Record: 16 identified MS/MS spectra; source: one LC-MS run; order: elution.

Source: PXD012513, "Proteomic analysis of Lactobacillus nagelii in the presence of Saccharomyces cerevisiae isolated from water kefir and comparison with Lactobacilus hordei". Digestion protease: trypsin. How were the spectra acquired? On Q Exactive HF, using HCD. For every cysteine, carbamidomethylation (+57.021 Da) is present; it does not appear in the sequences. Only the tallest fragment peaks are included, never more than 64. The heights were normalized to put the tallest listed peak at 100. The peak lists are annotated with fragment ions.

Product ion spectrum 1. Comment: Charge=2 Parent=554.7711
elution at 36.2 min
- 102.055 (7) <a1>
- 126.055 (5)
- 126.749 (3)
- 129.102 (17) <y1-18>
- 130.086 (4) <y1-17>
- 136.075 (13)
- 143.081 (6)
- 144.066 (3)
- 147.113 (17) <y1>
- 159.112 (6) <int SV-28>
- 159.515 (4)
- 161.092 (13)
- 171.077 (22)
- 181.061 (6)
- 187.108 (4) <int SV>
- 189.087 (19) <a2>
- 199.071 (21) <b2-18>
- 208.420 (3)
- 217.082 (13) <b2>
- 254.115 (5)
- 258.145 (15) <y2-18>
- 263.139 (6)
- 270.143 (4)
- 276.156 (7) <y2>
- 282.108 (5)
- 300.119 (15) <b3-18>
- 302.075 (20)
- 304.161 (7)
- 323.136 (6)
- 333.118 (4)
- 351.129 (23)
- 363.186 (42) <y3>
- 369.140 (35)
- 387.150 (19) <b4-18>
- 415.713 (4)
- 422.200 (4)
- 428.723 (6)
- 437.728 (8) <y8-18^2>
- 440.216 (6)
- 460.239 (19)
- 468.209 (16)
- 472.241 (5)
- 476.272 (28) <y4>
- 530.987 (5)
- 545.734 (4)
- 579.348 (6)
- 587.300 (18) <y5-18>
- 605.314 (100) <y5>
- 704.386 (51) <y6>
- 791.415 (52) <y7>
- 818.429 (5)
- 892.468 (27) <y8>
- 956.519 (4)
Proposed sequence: ESTSVELSEK
Estimated confidence: firm, 99%

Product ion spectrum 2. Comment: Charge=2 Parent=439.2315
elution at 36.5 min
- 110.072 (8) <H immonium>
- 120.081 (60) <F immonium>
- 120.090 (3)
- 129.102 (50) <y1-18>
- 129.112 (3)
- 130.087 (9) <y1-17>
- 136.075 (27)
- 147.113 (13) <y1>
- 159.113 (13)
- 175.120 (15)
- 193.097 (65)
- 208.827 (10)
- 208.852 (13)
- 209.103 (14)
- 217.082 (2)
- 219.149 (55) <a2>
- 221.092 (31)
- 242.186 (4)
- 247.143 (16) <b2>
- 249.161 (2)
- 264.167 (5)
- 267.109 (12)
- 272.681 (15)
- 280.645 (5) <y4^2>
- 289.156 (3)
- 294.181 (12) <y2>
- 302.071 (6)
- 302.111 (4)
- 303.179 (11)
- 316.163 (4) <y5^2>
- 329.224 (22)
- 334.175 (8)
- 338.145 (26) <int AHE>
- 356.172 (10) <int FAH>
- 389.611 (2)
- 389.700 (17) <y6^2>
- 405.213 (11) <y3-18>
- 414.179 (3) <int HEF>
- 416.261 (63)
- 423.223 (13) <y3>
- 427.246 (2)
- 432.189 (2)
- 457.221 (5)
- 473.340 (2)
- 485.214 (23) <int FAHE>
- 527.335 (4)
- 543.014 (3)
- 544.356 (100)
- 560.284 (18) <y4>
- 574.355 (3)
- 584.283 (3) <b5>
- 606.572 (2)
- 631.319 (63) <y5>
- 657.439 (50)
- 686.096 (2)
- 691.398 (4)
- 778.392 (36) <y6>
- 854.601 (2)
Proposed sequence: VFAHEFK
Estimated confidence: firm, 99%

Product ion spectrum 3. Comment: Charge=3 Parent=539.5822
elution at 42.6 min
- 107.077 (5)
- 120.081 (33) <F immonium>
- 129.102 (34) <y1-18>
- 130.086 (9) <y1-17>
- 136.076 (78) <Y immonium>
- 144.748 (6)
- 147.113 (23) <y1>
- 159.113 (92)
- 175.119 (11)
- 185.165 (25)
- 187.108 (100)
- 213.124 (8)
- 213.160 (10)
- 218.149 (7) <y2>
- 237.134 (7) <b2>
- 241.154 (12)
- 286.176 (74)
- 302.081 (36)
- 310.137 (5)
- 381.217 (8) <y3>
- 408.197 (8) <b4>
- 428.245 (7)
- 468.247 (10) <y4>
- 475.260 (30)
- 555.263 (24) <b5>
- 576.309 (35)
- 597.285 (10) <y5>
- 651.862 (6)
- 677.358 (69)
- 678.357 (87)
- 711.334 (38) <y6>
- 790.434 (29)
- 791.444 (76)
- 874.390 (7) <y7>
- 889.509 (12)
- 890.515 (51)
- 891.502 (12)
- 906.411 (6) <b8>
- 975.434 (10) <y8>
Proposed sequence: VHGNFSTYNESYAK
Estimated confidence: firm, 99%
Protein match: tRNA(Met) cytidine acetate ligase (tmcAL, A0A3Q8CDQ3) | Location: 119-132 | Protein's organism: Liquorilactobacillus hordei
Further peaks fit a co-eluting peptide: SVVLTTGTAAR, 2+, precursor 538.31. Ions: 175.119 [y1], 187.108 [b2], 286.176 [b3], 475.260 [y5], 576.309 [y6], 677.358 [y7], 889.509 [y9]

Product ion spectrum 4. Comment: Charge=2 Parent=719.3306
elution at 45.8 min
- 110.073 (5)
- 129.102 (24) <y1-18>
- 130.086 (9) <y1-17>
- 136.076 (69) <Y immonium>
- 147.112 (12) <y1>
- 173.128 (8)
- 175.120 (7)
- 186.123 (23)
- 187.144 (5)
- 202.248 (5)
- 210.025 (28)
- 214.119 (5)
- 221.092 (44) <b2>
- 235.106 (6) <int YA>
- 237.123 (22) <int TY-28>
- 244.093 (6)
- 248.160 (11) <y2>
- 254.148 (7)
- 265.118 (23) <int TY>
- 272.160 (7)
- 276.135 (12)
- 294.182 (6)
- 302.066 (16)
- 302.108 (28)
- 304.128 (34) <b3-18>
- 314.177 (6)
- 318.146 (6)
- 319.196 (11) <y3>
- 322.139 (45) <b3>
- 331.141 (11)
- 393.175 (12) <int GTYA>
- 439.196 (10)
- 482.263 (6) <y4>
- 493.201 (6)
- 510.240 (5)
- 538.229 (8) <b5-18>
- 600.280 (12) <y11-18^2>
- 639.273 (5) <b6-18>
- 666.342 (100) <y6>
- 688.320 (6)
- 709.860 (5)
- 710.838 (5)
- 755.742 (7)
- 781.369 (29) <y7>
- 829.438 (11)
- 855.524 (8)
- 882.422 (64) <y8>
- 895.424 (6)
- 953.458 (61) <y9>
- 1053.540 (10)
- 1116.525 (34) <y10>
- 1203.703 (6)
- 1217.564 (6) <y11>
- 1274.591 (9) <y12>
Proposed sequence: YGTYATDPSYATK
Estimated confidence: firm, 99%
Protein match: Peptidoglycan hydrolase (BSQ49_00575, A0A3Q8C8C3) | Location: 282-294 | Protein's organism: Liquorilactobacillus hordei

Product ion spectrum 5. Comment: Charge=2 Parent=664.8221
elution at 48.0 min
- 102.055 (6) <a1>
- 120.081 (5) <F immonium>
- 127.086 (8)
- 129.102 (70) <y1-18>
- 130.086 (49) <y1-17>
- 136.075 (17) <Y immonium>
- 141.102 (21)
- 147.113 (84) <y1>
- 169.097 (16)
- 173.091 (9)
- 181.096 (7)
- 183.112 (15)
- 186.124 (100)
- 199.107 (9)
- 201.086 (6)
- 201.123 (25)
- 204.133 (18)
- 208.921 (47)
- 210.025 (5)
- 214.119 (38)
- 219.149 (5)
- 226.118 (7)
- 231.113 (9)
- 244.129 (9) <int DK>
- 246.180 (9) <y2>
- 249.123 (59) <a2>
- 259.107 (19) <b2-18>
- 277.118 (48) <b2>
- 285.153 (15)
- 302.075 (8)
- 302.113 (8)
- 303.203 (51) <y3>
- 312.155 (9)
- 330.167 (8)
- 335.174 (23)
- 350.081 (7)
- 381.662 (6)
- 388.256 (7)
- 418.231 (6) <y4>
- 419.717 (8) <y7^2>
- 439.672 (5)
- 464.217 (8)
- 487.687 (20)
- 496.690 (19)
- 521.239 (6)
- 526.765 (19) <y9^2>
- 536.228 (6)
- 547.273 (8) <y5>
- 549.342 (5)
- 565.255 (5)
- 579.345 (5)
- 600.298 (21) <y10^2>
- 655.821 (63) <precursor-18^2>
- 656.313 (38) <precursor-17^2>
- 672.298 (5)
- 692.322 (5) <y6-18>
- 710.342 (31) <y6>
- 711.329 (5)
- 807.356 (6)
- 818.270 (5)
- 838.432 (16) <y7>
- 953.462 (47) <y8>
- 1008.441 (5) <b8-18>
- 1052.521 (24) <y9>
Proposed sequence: EFVDKYEDGVK
Estimated confidence: firm, 99%
Protein match: Multidrug ABC transporter ATP-binding protein (BSQ49_08875, A0A3S6QRD2) | Location: 448-458 | Protein's organism: Liquorilactobacillus hordei

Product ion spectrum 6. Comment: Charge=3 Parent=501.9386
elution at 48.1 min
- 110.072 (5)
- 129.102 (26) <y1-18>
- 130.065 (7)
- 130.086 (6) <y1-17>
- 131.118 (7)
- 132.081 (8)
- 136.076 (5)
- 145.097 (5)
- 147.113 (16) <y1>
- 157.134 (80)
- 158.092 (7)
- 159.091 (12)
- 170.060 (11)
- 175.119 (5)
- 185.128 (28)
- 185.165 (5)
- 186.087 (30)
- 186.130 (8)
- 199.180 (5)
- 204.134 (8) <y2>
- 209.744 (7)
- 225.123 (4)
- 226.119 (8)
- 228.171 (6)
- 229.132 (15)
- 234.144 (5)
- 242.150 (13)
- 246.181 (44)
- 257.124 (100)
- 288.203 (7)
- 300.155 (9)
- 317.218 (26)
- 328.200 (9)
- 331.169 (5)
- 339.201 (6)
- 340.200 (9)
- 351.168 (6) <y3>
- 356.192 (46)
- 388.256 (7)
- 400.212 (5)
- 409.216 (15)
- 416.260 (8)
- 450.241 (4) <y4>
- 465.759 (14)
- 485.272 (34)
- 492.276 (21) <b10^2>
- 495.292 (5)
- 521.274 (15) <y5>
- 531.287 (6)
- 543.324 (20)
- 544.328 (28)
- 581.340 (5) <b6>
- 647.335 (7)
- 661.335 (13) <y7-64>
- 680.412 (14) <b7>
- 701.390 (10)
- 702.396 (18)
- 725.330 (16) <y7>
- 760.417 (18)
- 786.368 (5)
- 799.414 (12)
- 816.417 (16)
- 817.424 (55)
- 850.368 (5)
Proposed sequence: GKPQIGVVGM[Oxidation]AVM[Oxidation]GK
Estimated confidence: good, 90%
Protein match: 6-phosphogluconate dehydrogenase, decarboxylating (BSQ49_07235, A0A3Q8CDJ1) | Location: 2-16 | Protein's organism: Liquorilactobacillus hordei

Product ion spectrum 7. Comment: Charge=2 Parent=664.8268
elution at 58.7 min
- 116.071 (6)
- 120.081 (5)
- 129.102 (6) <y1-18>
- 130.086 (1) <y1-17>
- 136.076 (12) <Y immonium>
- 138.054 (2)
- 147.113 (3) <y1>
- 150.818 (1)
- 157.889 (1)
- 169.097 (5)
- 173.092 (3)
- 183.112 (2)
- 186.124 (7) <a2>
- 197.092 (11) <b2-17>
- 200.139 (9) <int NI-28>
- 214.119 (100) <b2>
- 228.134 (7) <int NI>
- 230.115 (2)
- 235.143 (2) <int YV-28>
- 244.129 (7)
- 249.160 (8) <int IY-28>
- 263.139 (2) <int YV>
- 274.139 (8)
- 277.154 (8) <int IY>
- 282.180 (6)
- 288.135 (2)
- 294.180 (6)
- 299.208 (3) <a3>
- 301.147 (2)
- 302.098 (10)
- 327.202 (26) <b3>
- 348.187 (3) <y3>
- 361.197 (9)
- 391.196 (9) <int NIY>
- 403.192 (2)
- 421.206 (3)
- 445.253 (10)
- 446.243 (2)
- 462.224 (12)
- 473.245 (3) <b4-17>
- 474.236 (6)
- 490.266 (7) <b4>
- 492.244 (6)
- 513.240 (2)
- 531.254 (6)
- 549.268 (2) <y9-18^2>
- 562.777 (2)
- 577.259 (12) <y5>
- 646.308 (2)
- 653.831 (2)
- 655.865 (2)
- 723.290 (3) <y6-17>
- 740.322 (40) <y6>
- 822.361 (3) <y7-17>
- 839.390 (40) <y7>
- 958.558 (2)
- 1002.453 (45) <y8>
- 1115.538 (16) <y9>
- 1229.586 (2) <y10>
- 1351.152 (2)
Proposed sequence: VNIYVYDNNSK
Estimated confidence: firm, 99%
Protein match: Glycosyl transferase (BSQ49_04035, A0A3S6QN93) | Location: 35-45 | Protein's organism: Liquorilactobacillus hordei

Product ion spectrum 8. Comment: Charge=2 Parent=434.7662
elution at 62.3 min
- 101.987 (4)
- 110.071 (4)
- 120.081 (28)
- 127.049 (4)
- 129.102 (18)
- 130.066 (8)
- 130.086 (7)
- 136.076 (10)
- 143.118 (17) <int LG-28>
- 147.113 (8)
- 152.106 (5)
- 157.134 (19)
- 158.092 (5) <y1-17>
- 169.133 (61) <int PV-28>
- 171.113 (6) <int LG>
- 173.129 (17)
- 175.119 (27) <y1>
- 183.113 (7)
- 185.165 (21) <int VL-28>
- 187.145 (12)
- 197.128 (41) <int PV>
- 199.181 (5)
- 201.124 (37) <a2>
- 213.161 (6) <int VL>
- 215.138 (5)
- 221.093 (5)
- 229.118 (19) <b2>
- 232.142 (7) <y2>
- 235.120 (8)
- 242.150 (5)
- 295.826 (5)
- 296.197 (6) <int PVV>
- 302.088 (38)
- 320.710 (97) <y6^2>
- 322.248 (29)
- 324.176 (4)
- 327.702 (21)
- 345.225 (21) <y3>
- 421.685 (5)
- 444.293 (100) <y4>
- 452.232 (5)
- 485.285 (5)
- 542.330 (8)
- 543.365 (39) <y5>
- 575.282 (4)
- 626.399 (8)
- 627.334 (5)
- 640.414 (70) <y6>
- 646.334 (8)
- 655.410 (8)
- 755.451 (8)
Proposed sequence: LDPVVLGR
Estimated confidence: firm, 99%

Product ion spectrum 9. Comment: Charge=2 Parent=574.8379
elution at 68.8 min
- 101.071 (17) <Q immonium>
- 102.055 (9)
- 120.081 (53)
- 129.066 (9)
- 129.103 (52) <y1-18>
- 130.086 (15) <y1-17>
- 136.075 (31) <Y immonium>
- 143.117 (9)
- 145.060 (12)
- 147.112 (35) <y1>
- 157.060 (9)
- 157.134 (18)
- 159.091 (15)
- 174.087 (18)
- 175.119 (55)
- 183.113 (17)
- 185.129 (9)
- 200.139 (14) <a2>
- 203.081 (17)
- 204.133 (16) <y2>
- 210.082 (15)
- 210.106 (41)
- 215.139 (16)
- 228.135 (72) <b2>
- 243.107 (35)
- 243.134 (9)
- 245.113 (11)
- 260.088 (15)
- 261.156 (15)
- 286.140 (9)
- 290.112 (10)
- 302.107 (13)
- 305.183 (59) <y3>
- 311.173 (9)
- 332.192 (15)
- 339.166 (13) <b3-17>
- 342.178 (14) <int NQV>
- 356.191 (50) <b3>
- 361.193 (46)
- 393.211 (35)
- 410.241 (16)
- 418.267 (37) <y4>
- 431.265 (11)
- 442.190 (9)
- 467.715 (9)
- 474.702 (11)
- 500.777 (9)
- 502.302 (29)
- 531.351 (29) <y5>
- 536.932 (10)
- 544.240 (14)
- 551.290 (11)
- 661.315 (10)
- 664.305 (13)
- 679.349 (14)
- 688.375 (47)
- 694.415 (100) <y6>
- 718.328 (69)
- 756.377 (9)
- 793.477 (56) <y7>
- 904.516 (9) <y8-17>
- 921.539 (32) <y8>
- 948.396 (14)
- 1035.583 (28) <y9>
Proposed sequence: INQVYLITGK
Estimated confidence: firm, 99%
Protein match: DNA polymerase III subunit alpha (BSQ49_06455, A0A3Q8CDC3) | Location: 1003-1012 | Protein's organism: Liquorilactobacillus hordei

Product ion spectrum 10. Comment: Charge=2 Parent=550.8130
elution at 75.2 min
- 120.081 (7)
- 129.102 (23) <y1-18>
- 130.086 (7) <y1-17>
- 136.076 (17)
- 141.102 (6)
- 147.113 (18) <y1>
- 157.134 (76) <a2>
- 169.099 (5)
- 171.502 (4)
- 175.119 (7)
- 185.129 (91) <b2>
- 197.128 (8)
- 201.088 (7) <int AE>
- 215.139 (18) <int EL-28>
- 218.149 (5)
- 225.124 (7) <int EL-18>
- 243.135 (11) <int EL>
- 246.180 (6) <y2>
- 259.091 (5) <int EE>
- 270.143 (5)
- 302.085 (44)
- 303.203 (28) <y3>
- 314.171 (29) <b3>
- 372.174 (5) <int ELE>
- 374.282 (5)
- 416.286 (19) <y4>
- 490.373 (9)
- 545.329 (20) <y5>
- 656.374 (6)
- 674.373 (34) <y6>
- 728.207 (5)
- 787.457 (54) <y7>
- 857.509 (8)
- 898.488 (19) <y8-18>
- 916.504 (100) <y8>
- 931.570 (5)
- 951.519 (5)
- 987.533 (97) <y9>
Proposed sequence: IAELEELGVK
Estimated confidence: firm, 99%
Protein match: DEAD-box ATP-dependent RNA helicase CshB (cshB, A0A3S6QNE5) | Location: 357-366 | Protein's organism: Liquorilactobacillus hordei

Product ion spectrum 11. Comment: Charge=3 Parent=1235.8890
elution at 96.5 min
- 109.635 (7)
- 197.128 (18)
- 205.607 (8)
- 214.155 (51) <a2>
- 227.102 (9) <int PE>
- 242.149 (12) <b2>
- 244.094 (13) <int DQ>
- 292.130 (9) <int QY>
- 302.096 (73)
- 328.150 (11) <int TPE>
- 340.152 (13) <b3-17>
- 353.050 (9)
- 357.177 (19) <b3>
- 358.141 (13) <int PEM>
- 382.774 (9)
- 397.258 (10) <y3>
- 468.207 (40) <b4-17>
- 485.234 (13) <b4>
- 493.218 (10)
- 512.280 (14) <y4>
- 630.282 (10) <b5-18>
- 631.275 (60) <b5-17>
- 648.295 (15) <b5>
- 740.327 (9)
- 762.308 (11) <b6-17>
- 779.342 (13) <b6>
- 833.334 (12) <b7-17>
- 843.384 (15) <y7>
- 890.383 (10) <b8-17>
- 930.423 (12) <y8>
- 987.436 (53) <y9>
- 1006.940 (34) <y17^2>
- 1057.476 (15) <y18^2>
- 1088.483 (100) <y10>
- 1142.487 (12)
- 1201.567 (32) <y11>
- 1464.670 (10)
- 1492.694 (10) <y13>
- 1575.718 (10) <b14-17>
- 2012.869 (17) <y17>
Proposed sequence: QIDQYMAGMQQQGITPEMYYQITGSSEDDLHK
Estimated confidence: good, 90%
Protein match: Trigger factor (tig, A0A3S6QQN0) | Location: 317-348 | Protein's organism: Liquorilactobacillus hordei

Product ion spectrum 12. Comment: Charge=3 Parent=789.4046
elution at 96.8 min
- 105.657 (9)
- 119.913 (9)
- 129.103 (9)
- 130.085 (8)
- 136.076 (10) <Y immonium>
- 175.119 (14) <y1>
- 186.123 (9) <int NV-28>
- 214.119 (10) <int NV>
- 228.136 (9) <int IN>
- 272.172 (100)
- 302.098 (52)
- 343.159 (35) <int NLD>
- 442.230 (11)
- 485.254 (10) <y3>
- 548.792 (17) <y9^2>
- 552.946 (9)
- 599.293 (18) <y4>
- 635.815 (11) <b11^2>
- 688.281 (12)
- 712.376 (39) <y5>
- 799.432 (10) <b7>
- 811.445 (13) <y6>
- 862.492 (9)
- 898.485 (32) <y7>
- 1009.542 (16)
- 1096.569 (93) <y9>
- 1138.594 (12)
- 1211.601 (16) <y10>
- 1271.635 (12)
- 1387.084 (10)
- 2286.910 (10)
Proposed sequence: QKINVTDENLDPTSVLNFYR
Estimated confidence: good, 90%
Protein match: Glucohydrolase (BSQ49_09930, A0A3S6QR05) | Location: 451-470 | Protein's organism: Liquorilactobacillus hordei

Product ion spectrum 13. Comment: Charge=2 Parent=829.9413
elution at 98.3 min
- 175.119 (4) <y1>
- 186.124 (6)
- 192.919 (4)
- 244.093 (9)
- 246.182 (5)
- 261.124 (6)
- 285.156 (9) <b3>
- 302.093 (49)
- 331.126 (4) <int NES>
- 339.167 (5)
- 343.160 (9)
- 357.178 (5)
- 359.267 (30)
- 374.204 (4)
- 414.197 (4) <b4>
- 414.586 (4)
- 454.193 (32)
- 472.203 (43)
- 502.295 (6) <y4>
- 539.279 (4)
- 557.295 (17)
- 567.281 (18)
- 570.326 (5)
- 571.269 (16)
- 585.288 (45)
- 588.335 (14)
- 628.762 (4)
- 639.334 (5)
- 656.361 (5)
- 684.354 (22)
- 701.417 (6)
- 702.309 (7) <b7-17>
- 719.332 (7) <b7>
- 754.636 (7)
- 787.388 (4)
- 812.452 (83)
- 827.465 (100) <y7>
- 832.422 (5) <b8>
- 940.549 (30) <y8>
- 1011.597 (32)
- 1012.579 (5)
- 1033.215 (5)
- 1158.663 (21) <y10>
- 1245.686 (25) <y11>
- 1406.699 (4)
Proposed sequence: VANESFAIPLDVVER
Estimated confidence: firm, 99%

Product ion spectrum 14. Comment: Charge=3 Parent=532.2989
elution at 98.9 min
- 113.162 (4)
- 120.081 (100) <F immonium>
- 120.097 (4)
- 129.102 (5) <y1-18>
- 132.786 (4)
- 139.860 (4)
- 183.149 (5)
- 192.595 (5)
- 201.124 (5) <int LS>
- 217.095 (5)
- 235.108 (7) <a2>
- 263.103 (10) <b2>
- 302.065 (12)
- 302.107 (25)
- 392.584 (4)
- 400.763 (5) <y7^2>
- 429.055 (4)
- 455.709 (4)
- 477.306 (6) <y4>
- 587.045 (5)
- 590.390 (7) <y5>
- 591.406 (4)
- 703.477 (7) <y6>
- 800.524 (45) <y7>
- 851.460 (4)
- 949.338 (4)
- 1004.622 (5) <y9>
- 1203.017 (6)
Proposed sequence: FDLSQGFPLLTTKK
Estimated confidence: good, 90%
Protein match: Thymidylate synthase (thyA, A0A3Q8C9I6) | Location: 40-53 | Protein's organism: Liquorilactobacillus hordei

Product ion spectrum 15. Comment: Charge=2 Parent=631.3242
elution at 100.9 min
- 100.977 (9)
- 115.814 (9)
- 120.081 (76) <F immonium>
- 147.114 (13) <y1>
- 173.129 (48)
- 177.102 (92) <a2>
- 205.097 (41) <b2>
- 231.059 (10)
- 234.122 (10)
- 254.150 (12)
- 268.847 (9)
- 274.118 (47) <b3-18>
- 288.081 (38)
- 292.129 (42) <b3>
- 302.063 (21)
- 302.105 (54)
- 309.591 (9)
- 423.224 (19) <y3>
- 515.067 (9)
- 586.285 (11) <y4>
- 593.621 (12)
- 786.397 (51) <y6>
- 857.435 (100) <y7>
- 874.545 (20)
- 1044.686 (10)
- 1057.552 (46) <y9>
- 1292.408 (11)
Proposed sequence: GFSIASLYFEK
Estimated confidence: firm, 99%

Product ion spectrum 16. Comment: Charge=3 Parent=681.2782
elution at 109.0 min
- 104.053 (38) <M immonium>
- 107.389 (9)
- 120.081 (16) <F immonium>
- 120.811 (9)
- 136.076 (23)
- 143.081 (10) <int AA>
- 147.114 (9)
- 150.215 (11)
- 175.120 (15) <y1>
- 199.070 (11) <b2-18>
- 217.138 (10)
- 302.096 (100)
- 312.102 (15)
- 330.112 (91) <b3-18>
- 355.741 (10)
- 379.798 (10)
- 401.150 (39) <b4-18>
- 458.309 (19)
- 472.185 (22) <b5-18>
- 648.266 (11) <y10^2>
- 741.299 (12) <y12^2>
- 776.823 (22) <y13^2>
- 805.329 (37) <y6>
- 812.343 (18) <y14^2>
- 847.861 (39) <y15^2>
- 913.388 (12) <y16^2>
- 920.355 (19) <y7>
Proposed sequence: ESMAAAADDLFDHMCAMR
Estimated confidence: firm, 99%
Protein match: Transcriptional regulator (BSQ50_11720, A0A3Q8D1D6) | Location: 78-95 | Protein's organism: Liquorilactobacillus nagelii